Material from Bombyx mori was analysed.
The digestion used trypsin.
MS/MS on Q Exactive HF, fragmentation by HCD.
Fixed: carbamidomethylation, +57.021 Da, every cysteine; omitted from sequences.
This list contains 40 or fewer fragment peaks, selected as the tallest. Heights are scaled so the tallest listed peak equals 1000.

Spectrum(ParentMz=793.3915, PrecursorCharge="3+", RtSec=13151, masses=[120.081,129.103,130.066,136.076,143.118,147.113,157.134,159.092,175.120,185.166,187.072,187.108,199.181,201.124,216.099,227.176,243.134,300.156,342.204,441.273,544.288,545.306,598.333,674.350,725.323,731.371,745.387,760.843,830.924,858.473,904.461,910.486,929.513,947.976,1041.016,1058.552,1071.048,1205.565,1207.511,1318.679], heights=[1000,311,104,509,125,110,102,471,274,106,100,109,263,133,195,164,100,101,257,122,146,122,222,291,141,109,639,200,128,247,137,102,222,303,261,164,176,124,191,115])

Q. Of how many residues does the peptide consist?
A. Residue count: 20.

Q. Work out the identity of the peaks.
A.
120.081: F immonium
175.120: y1
187.072: b2
243.134: internal LE
545.306: y4
674.350: y5
725.323: b12(2+)
745.387: y6
760.843: b13(2+)
858.473: y7
929.513: y8
1058.552: y9
1207.511: b10

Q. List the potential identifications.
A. EGMFLHTEDFLEAIAEQLER
Confidence: high
Alternative assignments: n/a

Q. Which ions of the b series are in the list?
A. b2, b10, b12 and b13.

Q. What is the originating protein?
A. Isocitrate dehydrogenase [NADP] (100101164, Q1HQ47), residues 411 to 430 (not unique: other genes encoding it, 1).

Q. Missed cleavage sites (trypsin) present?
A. No missed sites.

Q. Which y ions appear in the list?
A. y1, y4, y5, y6, y7, y8 and y9.